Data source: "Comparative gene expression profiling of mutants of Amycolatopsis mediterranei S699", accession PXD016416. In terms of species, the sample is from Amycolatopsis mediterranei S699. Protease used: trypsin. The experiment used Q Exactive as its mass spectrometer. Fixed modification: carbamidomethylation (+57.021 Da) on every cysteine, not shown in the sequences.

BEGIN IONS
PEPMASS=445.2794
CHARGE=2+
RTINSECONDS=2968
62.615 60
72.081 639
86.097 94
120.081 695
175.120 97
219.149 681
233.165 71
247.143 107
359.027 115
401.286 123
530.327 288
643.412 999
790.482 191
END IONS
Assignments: y1 +R (175.120), y3 +LL (401.286), y4 +E (530.327), y5 +L (643.412), y6 +F (790.482), b2 +VF (247.143), a2 (219.149), V immonium (72.081), L/I immonium (86.097), F immonium (120.081)
Possible identities: {"VFLELLR": "99%"}
Modifications: none
Mass error: +1.1 ppm
Matched intensity: 94%
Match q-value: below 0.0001
Source protein: Adenosylhomocysteinase (ahcY, A0A9R0UD78)
Location: 184-190
Organism: Amycolatopsis mediterranei
Measured neutral mass: 888.544 Da
Order not fixed by the main ion series: none